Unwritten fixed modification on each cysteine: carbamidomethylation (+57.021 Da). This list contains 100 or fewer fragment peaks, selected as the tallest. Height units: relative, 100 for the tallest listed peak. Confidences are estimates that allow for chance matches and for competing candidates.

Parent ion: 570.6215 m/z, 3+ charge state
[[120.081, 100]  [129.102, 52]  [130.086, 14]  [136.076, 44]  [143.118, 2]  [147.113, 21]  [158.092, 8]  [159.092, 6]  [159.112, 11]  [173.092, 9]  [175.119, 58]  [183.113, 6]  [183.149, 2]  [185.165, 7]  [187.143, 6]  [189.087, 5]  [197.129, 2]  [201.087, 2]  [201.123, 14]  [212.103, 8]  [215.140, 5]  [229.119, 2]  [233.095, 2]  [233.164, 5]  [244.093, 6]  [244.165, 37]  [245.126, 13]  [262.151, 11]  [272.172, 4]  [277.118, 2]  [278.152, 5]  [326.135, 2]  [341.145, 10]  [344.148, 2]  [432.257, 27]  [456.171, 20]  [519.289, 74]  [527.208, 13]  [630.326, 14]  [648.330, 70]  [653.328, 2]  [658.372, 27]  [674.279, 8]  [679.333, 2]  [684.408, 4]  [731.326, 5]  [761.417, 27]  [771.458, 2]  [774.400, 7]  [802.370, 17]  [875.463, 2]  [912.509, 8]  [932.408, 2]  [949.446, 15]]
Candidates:
#1 KFPNEDAFLESGLSR (99%)
Mods: none | Calculated monoisotopic mass: 1708.8420 Da | Bond coverage: 7 of 14 | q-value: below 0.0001 | Order taken from the database: K1-A7, G12-L13
Ions assigned:
  120.081 F immonium
  519.289 y5
  648.330 y6
  175.119 y1
  761.417 y7
  432.257 y4
  456.171 PNED internal
  802.370 b7
  949.446 b8
  630.326 y6-H2O
  201.123 LS internal
  527.208 PNEDA internal
  245.126 y2-NH3
  262.151 y2
  341.145 PNE internal
  212.103 PN internal
  674.279 PNEDAF internal
  158.092 y1-NH3
  244.093 NE internal
  183.113 LS-H2O internal
  932.408 b8-NH3

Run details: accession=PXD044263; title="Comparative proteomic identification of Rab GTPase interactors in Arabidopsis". Organism(s): Arabidopsis thaliana. Liquid-grown seedling roots treated with NAA; DTSSP crosslinking, microsome solubilisation in CHAPS, anti-GFP magnetic bead co-IP; short SDS-PAGE, in-gel trypsin digestion; C18 nanoLC 60 min gradient, Q Exactive HF, top-12 HCD. Sample conditions: strain: Col-0; material: roots; treatment: naphthyl acetic acid; dose: 5 µM; time: 3 days after treatment (17 days growth); medium: 0.3x Murashige and Skoog, 1% sucrose, liquid; extract: anti-GFP co-immunoprecipitation of crosslinked microsomes. The enzyme used for digestion was trypsin.